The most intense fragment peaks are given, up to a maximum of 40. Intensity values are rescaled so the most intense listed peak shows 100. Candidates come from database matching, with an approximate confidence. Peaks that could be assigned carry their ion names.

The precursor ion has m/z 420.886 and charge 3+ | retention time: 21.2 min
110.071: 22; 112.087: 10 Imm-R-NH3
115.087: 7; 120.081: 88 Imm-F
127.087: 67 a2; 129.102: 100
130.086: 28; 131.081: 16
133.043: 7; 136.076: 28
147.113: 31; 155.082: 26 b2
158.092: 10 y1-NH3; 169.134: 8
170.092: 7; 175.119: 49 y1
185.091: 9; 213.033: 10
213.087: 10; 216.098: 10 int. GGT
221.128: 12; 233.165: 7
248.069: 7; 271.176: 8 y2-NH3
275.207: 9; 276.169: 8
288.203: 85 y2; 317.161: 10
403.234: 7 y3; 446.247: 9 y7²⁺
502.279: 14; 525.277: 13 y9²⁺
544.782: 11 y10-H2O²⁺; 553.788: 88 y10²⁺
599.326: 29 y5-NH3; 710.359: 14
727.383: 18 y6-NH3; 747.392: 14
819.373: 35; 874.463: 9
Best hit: GPGGTFQGRDLR (99%)
Modifications: none; Monoisotopic mass: 1259.6371 Da; Residues whose order the peaks leave open: G1-P2, G4-T5, F6-R9

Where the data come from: Sample conditions: run type: standard. The spectra were recorded with HCD fragmentation. These are synthetic peptides, not a digest.